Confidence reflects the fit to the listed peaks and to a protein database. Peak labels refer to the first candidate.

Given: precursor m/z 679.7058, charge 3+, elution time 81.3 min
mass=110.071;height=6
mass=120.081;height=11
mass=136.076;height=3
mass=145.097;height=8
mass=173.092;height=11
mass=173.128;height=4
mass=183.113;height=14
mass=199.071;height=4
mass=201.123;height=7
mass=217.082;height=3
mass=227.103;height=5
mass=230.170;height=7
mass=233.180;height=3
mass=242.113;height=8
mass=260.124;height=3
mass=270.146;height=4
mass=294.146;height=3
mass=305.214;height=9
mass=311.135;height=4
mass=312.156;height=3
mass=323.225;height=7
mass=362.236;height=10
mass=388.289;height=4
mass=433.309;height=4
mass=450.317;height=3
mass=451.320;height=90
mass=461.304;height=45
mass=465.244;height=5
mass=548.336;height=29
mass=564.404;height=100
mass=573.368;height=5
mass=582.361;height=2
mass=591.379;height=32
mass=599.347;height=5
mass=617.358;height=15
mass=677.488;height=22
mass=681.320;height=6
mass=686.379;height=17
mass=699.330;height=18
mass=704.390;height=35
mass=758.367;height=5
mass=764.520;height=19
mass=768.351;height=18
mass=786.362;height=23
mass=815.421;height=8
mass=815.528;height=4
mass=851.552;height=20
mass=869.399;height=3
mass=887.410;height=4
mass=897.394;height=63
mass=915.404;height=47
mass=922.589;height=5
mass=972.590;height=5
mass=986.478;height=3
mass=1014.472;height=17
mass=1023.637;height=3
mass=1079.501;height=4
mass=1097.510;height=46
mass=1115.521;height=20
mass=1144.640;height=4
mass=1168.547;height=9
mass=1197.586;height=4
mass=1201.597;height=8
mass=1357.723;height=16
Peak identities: y1 at 451.320, y2 at 564.404, y3 at 677.488, y4 at 764.520, y5 at 851.552, y6 at 922.589, y7 at 1023.637, b1 at 362.236, b2 at 461.304, b3 at 548.336, b4 at 699.330, b5 at 786.362, b6 at 915.404, b7 at 1014.472, b8 at 1115.521, b4-H2O at 681.320, b5-H2O at 768.351, b6-H2O at 897.394, b8-H2O at 1097.510, b9-H2O at 1168.547, a2 at 433.309, a5 at 758.367, a6 at 887.410, a7 at 986.478, int TA-CO at 145.097, int TA at 173.092, int VT-CO at 173.128, int VT-H2O at 183.113, int SE-H2O at 199.071, int VT at 201.123, int SE at 217.082, int TAS-H2O at 242.113, int TAS at 260.124, cleaved tag at 305.214
Peptide: [TMTpro]-GVSC[Trioxidation]SEVTASSLIK[TMTpro]
Confidence: 90%
Lower-ranked matches: none
PTMs: a TMTpro tag on the N-terminus, trioxidation on C4 and a TMTpro tag on K14 | Elemental formula: C73[13C]14H151N17[15N]4O31S | Explained intensity: 75% | Backbone bonds with an ion: 13 of 13 | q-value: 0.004 | Precursor neutral mass: 2036.096 Da | Order taken from the database: none

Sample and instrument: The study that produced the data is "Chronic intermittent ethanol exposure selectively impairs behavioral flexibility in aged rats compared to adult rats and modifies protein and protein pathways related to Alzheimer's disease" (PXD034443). Biological source: Rattus norvegicus. Recorded for this sample: material: hippocampus; time: young adult (8 weeks old at start); tmt mix: ethanol gavage and water gavage rats; fraction: 24. The digesting enzyme was trypsin. Analysis was carried out on Q Exactive HF.